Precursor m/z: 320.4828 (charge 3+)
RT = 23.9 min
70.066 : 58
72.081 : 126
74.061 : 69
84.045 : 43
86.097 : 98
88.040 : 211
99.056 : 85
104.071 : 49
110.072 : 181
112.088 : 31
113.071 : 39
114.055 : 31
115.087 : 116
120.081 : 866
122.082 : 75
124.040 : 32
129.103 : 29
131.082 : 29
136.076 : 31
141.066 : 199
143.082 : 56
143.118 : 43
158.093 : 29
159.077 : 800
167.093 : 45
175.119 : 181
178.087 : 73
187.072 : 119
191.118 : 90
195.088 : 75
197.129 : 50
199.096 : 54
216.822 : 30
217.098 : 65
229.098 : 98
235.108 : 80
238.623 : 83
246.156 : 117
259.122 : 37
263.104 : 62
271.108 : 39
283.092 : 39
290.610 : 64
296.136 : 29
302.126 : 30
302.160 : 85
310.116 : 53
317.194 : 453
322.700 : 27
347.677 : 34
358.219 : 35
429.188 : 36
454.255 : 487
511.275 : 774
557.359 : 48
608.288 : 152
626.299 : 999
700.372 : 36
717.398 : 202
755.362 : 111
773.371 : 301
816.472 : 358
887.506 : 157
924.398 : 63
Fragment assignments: 175.119 (y1), 246.156 (y2), 317.194 (y3), 454.255 (y4), 511.275 (y5), 626.299 (y6), 773.371 (y7), 187.072 (b2), 158.093 (y1-NH3), 608.288 (y6-H2O), 755.362 (y7-H2O), 88.040 (a1), 159.077 (a2), 115.087 (internal AA-CO), 143.082 (internal AA), 167.093 (internal GH-CO), 195.088 (internal GH), 235.108 (internal FD-CO), 263.104 (internal FD), 310.116 (internal DGH), 110.072 (imm H), 112.088 (imm R-NH3), 120.081 (imm F)
Top hit: DAFDGHAAR, 0.99
Monoisotopic mass: 958.4257 Da | Mass error: +0.9 ppm | Explained intensity: 68% | Source protein: CDP-diacylglycerol--inositol 3-phosphatidyltransferase (CDIPT, O14735) | Residues: 47-55 | Organism: Homo sapiens | Neutral mass: 958.427 Da

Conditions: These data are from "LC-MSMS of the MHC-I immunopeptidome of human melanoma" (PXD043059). Source organism: Homo sapiens. Conditions of this sample: extract: MHC class I immunoprecipitated peptides. Enzyme field: none; sample not digested. Instrument | orbitrap.